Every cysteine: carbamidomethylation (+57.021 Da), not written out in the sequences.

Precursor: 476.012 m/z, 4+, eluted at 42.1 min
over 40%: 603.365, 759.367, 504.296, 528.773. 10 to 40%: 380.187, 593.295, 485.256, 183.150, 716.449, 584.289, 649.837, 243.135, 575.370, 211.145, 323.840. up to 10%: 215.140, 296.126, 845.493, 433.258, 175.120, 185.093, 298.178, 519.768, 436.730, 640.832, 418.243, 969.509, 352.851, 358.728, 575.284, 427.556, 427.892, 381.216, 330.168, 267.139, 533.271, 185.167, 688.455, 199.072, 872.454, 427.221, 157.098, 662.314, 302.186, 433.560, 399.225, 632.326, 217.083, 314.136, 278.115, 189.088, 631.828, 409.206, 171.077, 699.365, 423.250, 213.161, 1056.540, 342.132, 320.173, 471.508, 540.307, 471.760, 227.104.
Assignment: RYLAVLESPIPEDKDR
Assignment confidence: firm
Mods: none
Elemental formula: C84H137N23O27
Intensity explained: 96%
Bond coverage: 13 of 15
Observed mass: 1900.019 Da
Order taken from the database: R1-Y2, K14-D15
Identified fragments: {"175.12": "y1", "418.24": "y3", "533.27": "y4", "267.14": "y4++", "662.31": "y5", "759.37": "y6", "380.19": "y6++", "872.45": "y7", "436.73": "y7++", "969.51": "y8", "485.26": "y8++", "323.84": "y8+++", "1056.54": "y9", "528.77": "y9++", "352.85": "y9+++", "593.30": "y10++", "649.84": "y11++", "433.56": "y11+++", "699.37": "y12++", "320.17": "b2", "433.26": "b3", "504.30": "b4", "603.37": "b5", "302.19": "b5++", "716.45": "b6", "358.73": "b6++", "845.49": "b7", "423.25": "b7++", "519.77": "y9-H2O++", "584.29": "y10-H2O++", "640.83": "y11-H2O++", "575.37": "a5", "688.46": "a6", "471.51": "p-H2O++++", "157.10": "int(SP-CO)", "183.15": "int(PI-CO)", "185.09": "int(SP)", "185.17": "int(VL-CO)", "189.09": "int(ES-CO)", "199.07": "int(ES-H2O)", "211.15": "int(PI)", "213.16": "int(VL)", "215.14": "int(LE-CO)", "217.08": "int(ES)", "227.10": "int(PE)", "243.14": "int(LE)", "296.13": "int(ESP-H2O)", "298.18": "int(SPI)", "314.14": "int(ESP)", "330.17": "int(LES)", "342.13": "int(PED)", "427.22": "int(LESP)", "471.76": "p-H2O++++ isotope"}

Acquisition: organism=Homo sapiens. Acquired with HCD fragmentation.